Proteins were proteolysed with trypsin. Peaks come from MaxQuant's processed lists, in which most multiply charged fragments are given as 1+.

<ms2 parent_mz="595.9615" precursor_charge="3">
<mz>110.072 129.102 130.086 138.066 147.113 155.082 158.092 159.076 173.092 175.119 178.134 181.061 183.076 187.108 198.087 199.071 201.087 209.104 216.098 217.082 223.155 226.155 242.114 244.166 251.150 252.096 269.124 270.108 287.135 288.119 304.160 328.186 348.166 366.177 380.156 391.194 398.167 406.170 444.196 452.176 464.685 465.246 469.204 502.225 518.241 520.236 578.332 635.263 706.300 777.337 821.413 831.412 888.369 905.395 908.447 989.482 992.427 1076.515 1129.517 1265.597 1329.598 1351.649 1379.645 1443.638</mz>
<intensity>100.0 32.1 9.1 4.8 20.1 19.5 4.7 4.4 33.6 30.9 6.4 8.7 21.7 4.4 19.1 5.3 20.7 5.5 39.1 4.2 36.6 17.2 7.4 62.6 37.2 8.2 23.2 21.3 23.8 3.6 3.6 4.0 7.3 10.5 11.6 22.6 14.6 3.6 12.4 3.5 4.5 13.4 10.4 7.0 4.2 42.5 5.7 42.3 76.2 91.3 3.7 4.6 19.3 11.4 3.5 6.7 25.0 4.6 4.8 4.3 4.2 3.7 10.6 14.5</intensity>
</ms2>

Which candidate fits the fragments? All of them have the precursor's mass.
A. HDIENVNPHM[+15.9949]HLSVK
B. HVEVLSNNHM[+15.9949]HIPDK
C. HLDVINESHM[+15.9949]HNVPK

C fits best. Matched b and y ions: 2 for A, 4 for B and 10 for C.

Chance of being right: 0.99
Explained peaks:
| m/z | ion |
|---|---|
| 110.072 | immonium H |
| 244.166 | y2 |
| 251.150 | b2 |
| 223.155 | a2 |
| 129.102 | y1-H2O |
| 147.113 | y1 |
| 226.155 | y2-H2O |
| 1443.638 | b12 |
| 465.246 | b4 |
| 1379.645 | b12-CH4SO |
| 366.177 | b3 |
| 130.086 | y1-NH3 |
| 348.166 | b3-H2O |
| 578.332 | b5 |
| 1265.597 | b11-CH4SO |
| 1329.598 | b11 |
| 328.186 | int(LDV) |
| 821.413 | b7 |
| 908.447 | b8 |